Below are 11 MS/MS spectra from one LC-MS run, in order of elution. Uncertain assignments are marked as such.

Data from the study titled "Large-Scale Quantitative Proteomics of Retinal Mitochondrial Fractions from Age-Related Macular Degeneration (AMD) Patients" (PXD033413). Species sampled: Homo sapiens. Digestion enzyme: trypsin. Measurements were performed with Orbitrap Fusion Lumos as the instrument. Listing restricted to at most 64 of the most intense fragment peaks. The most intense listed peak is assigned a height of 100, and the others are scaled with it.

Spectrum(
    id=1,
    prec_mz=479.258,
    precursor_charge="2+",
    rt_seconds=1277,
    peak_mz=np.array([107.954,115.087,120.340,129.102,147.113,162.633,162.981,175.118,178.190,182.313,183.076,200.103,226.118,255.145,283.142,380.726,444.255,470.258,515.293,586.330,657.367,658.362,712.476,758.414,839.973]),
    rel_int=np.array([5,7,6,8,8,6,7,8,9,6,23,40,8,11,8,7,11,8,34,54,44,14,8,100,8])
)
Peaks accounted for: {"y_1": 175.118, "y_4": 444.255, "y_5": 515.293, "y_6": 586.330, "y_7": 657.367, "y_8": 758.414, "b_2": 200.103, "y_2-17": 255.145, "b_2-17": 183.076, "b_3-18": 283.142}
Best hit: AQTAAATAPR, confident
Modified residues: none
Chemical formula: C39H68N14O14
Intensity explained: 74%
Measured neutral mass: 956.501 Da
Cleavage: one end was not made by the enzyme

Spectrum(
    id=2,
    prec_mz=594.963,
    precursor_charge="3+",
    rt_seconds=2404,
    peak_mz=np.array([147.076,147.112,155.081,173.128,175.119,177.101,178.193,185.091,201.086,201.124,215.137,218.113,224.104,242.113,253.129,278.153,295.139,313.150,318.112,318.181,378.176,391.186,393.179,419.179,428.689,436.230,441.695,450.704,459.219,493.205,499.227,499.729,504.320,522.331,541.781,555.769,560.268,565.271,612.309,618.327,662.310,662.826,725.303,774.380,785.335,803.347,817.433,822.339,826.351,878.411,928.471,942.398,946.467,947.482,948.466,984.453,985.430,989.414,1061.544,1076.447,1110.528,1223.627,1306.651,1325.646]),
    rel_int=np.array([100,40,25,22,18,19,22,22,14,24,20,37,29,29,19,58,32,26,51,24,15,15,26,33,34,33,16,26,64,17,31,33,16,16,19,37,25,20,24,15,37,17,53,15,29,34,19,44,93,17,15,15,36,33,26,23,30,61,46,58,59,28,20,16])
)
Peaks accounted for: {"y_1": 147.076, "y_2": 218.113, "y_5": 459.219, "y_6": 560.268, "b_4": 419.179, "b_8": 803.347, "b_9^2+": 450.704, "b_10^2+": 499.227, "b_11": 1110.528, "b_11^2+": 555.769, "b_12": 1223.627, "b_12^2+": 612.309, "b_13^2+": 662.826, "y_2-17": 201.086, "b_8-18": 785.335, "b_9-18^2+": 441.695, "b_13-18": 1306.651, "b_16-18^2+": 774.380, "a_4": 391.186, "int. PGS-18": 224.104, "int. PGS": 242.113, "int. PGSA": 313.150, "int. PPLIT": 522.331, "b_10^2+ iso1": 499.729}
Best hit: SGHHPGETPPLITPGSAQ, confident
Modified residues: none
Chemical formula: C77H119N23O26
Intensity explained: 38%
Measured neutral mass: 1781.867 Da
Cleavage: one end was not made by the enzyme

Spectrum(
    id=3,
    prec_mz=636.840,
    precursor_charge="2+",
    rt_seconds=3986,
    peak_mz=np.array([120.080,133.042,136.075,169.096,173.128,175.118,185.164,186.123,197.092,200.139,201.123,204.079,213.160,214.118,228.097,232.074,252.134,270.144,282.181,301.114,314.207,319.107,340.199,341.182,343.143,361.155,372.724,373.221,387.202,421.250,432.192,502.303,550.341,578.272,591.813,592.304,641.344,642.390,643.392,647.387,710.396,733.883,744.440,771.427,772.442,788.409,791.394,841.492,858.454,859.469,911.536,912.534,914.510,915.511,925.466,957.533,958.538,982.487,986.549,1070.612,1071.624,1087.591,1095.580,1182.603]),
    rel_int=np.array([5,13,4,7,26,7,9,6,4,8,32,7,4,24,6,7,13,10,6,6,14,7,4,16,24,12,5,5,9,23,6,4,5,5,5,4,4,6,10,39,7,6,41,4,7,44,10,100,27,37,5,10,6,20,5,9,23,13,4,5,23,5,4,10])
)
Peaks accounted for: {"y_3": 340.199, "y_5": 550.341, "y_6": 647.387, "y_7": 744.440, "y_7^2+": 372.724, "y_8": 841.492, "y_8^2+": 421.250, "y_9": 912.534, "b_2": 201.123, "b_3": 361.155, "b_4": 432.192, "b_3-18": 343.143, "a_2": 173.128, "int. SC[Carbamidomethyl]A": 319.107, "int. PPPPI": 502.303, "immonium C(cam)": 133.042}
Best hit: LSC[Carbamidomethyl]APPPPIHAI, confident
Modified residues: carbamidomethylation on C3
Chemical formula: C58H93N15O15S
Intensity explained: 42%
Measured neutral mass: 1271.665 Da
Cleavage: one end was not made by the enzyme

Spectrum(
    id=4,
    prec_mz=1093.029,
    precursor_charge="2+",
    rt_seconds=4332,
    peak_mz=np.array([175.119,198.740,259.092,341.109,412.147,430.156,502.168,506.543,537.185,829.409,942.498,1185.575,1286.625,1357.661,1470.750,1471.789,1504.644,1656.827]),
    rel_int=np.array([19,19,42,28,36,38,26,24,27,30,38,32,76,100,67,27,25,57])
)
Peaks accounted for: {"y_1": 175.119, "y_8": 942.498, "y_10": 1185.575, "y_11": 1286.625, "y_12": 1357.661, "y_13": 1470.750, "y_14": 1656.827, "b_4": 430.156, "b_3-18": 341.109, "b_4-18": 412.147}
Best hit: ENDAVWLATQN[Deamidated]HSTLVTER, probable; ENDAVWLATQ[Deamidated]NHSTLVTER, unlikely
Modified residues: deamidation on N11
Chemical formula: C93H145N27O34
Intensity explained: 69%
Measured neutral mass: 2184.043 Da

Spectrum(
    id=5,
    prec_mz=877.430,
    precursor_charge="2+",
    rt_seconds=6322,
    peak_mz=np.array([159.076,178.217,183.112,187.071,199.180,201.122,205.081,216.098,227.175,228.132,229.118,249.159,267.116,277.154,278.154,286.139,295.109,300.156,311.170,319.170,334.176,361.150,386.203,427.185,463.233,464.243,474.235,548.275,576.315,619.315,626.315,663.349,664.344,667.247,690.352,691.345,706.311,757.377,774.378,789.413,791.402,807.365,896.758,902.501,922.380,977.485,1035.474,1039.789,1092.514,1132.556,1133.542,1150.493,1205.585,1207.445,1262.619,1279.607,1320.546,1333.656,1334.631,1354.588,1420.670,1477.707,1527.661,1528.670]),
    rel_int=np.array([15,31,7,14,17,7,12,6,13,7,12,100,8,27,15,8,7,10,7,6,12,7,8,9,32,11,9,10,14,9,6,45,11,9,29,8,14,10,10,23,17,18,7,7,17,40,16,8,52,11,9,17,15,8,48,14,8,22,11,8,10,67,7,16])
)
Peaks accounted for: {"y_2": 278.154, "y_4": 463.233, "y_5": 576.315, "y_6": 663.349, "y_7": 791.402, "y_8": 977.485, "y_9": 1092.514, "y_10": 1205.585, "y_11": 1262.619, "y_12": 1333.656, "y_14": 1477.707, "b_2": 277.154, "b_3": 334.176, "y_7-17": 774.378, "b_5-18": 474.235, "a_2": 249.159, "int. SA": 159.076, "int. SL-18": 183.112, "int. SL": 201.122, "int. QS": 216.098, "int. LD": 229.118, "int. GLD": 286.139, "int. QSLG": 386.203}
Best hit: YIGSAGLDWQSLGQMK, confident
Modified residues: none
Chemical formula: C78H120N20O24S
Intensity explained: 55%
Measured neutral mass: 1752.845 Da
Cleavage: one end was not made by the enzyme

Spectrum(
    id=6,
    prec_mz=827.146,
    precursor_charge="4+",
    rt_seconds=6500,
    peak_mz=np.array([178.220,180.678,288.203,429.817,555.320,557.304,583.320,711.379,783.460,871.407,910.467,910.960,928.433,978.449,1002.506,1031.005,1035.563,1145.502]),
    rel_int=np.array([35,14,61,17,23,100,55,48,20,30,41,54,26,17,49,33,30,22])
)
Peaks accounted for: {"y_2": 288.203, "y_5": 557.304, "y_9": 1035.563, "y_15^2+": 910.467, "y_17^2+": 1002.506, "y_18^2+": 1031.005, "b_5": 583.320, "b_6": 711.379, "b_7": 871.407, "b_8": 928.433}
Best hit: REPTVQC[Carbamidomethyl]GSETGPSPEWMLQHDLIPGDLR, probable
Modified residues: carbamidomethylation on C7
Chemical formula: C141H221N41O47S2
Intensity explained: 70%
Measured neutral mass: 3304.555 Da
Cleavage: one end was not made by the enzyme

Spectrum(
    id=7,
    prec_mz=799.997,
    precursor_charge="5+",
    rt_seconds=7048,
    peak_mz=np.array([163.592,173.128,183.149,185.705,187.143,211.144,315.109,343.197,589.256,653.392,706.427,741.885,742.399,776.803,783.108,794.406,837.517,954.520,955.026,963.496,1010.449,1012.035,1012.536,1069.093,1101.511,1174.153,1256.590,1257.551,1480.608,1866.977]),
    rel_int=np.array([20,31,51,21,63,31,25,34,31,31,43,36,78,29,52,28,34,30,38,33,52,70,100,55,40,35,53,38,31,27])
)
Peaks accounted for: {"y_12^2+": 742.399, "y_16^2+": 955.026, "y_17^2+": 1012.536, "y_18^2+": 1069.093, "y_20^2+": 1174.153, "y_20^3+": 783.108}
Best hit: MEDGSLDITQSIEDDPLLDAQLLPHHSLQ[Deamidated]AHFRPR, possible
Measured neutral mass: 3994.949 Da

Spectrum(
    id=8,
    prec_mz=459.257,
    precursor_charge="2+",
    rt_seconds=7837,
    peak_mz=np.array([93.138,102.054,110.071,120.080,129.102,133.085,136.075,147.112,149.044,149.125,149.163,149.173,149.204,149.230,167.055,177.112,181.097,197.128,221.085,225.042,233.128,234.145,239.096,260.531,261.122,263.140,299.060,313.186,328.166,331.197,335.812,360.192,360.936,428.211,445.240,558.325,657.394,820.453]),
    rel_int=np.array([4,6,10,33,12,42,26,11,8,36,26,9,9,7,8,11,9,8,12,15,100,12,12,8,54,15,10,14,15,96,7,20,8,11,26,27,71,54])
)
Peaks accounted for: {"y_1": 147.112, "y_2": 234.145, "y_3": 331.197, "y_4": 445.240, "y_5": 558.325, "y_6": 657.394, "y_7": 820.453, "b_2": 261.122, "b_3": 360.192, "y_1-18": 129.102, "y_3-18": 313.186, "y_4-17": 428.211, "a_2": 233.128, "int. YV": 263.140, "immonium Y": 136.075}
Best hit: PYVLNPSK, confident
Modified residues: none
Chemical formula: C43H68N10O12
Intensity explained: 64%
Measured neutral mass: 916.499 Da
Cleavage: one end was not made by the enzyme

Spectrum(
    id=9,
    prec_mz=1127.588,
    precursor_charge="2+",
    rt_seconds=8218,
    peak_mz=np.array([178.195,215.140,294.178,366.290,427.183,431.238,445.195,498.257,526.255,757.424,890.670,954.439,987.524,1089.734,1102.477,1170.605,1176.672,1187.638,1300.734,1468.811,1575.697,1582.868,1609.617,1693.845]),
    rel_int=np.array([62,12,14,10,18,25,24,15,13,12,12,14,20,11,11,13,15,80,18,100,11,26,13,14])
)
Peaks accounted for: {"y_2": 294.178, "y_3": 431.238, "y_6": 757.424, "y_8": 987.524, "y_10": 1187.638, "y_11": 1300.734, "y_13": 1468.811, "y_14": 1582.868, "b_4": 445.195, "b_9": 954.439, "y_10-17": 1170.605, "b_4-18": 427.183, "b_5-18": 526.255, "b_16-17": 1693.845, "a_2": 215.140}
Best hit: ELSDVQNPAISITENVLHFK, probable
Modified residues: none
Chemical formula: C100H160N26O33
Intensity explained: 71%
Measured neutral mass: 2253.161 Da
Cleavage: one end was not made by the enzyme

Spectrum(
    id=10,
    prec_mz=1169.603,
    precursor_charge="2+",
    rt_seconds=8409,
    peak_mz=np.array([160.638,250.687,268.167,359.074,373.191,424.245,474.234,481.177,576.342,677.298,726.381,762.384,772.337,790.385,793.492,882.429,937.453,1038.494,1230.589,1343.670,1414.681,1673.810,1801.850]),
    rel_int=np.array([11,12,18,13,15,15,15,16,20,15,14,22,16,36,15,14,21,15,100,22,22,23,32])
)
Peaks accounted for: {"y_9": 1230.589, "y_10": 1343.670, "y_13": 1673.810, "y_14": 1801.850, "b_3": 268.167}
Best hit: GLPVAVQC[Carbamidomethyl]VALPWQEELC[Carbamidomethyl]LR, probable
Modified residues: carbamidomethylation on C8 and carbamidomethylation on C18
Chemical formula: C104H168N28O29S2
Intensity explained: 39%
Measured neutral mass: 2337.191 Da
Cleavage: one end was not made by the enzyme

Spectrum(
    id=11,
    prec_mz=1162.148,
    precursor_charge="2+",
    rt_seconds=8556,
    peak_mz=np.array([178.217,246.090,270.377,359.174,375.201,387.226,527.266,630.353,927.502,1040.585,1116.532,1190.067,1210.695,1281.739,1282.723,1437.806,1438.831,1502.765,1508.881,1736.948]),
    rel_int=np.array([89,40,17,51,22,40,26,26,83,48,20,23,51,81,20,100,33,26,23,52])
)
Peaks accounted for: {"y_8": 927.502, "y_9": 1040.585, "y_11": 1210.695, "y_12": 1281.739, "y_14": 1437.806, "y_15": 1508.881, "y_17": 1736.948, "b_4": 375.201}
Best hit: GLFGLVNNAGVAGIIGPTPWLTR, probable
Modified residues: none
Chemical formula: C108H171N29O28
Intensity explained: 53%
Measured neutral mass: 2322.281 Da
Cleavage: one end was not made by the enzyme